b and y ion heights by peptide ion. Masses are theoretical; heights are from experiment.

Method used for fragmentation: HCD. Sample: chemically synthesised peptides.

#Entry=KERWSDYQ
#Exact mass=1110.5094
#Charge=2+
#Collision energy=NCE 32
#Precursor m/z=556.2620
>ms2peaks
147.076 / 72 y1+
310.140 / 24 y2+
344.182 / 3 b5++
401.696 / 33 b6++
414.246 / 6 b3+
483.227 / 19 b7++
687.357 / 8 b5+
802.384 / 100 b6+
854.379 / 15 y6+
965.448 / 50 b7+
983.422 / 21 y7+
//

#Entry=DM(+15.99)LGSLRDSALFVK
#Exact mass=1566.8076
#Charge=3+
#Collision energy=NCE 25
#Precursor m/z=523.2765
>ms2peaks
147.113 / 4 y1+
246.181 / 2 y2+
263.070 / 33 b2+
376.154 / 5 b3+
393.250 / 3 y3+
524.811 / 3 y9++
568.327 / 6 y10++
596.838 / 81 y11++
653.380 / 100 y12++
//

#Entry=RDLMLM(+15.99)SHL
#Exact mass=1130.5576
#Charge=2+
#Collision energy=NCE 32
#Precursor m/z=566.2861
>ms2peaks
132.102 / 8 y1+
269.161 / 100 y2+
272.135 / 17 b2+
315.176 / 7 b5++
356.193 / 39 y3+
385.219 / 10 b3+
388.693 / 15 b6++
500.739 / 48 b8++
503.228 / 8 y4+
516.260 / 51 b4+
629.344 / 76 b5+
776.379 / 83 b6+
863.411 / 87 b7+
//

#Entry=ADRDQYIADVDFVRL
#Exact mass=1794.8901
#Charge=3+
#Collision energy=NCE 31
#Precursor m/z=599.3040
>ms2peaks
132.102 / 2 y1+
187.071 / 6 b2+
288.203 / 8 y2+
293.633 / 3 b5++
343.172 / 2 b3+
374.721 / 2 y6++
375.164 / 15 b6++
387.271 / 15 y3+
431.706 / 9 b7++
458.199 / 5 b4+
467.225 / 2 b8++
524.738 / 6 b9++
534.340 / 44 y4+
586.258 / 26 b5+
649.367 / 88 y5+
748.435 / 33 y6+
749.321 / 100 b6+
832.905 / 1 b14++
862.405 / 25 b7+
863.462 / 52 y7+
933.442 / 9 b8+
934.499 / 67 y8+
1047.583 / 4 y9+
1048.469 / 26 b9+
1262.565 / 1 b11+
//

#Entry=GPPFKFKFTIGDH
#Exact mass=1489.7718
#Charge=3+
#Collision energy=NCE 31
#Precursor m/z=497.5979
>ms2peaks
155.081 / 32 b2+
156.077 / 24 y1+
252.134 / 3 b3+
271.104 / 5 y2+
328.125 / 15 y3+
345.166 / 2 y6++
409.214 / 2 y7++
441.209 / 12 y4+
475.268 / 2 b8++
482.748 / 1 y8++
542.257 / 16 y5+
546.795 / 11 y9++
620.330 / 15 y10++
668.358 / 1 b12++
668.856 / 100 y11++
674.366 / 2 b6+
689.325 / 13 y6+
802.461 / 1 b7+
817.420 / 7 y7+
964.489 / 10 y8+
1092.584 / 4 y9+
//

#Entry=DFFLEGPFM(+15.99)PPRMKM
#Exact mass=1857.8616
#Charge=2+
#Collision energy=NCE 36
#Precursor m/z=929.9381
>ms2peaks
263.103 / 100 b2+
278.153 / 2 y2+
410.171 / 90 b3+
453.722 / 1 y7++
523.255 / 12 b4+
565.295 / 2 y4+
575.782 / 4 y9++
604.293 / 7 y10++
652.298 / 4 b5+
662.348 / 4 y5+
668.814 / 3 y11++
709.319 / 3 b6+
725.356 / 3 y12++
759.400 / 38 y6+
798.890 / 1 y13++
906.436 / 8 y7+
953.440 / 2 b8+
1053.504 / 3 y8+
1150.557 / 11 y9+
1207.578 / 20 y10+
1336.621 / 6 y11+
//

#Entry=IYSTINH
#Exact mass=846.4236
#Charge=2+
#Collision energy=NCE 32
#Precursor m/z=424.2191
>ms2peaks
156.077 / 100 y1+
270.120 / 57 y2+
277.155 / 7 b2+
383.204 / 12 y3+
484.251 / 8 y4+
571.283 / 38 y5+
734.347 / 15 y6+
//

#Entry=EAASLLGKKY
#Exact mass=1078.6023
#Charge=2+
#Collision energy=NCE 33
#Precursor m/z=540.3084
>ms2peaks
182.081 / 35 y1+
201.087 / 61 b2+
272.124 / 16 b3+
304.692 / 4 y5++
310.176 / 80 y2+
359.156 / 11 b4+
361.234 / 9 y6++
404.750 / 28 y7++
438.271 / 18 y3+
440.269 / 34 y8++
449.771 / 18 b9++
472.240 / 9 b5+
475.787 / 22 y9++
495.293 / 92 y4+
585.324 / 3 b6+
608.377 / 100 y5+
721.461 / 43 y6+
808.493 / 71 y7+
879.530 / 64 y8+
898.536 / 12 b9+
950.567 / 11 y9+
//

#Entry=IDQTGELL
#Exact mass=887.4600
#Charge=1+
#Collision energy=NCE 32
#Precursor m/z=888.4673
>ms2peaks
132.102 / 14 y1+
229.118 / 44 b2+
245.186 / 51 y2+
357.177 / 100 b3+
458.225 / 67 b4+
515.246 / 30 b5+
532.298 / 16 y5+
644.289 / 79 b6+
757.373 / 28 b7+
//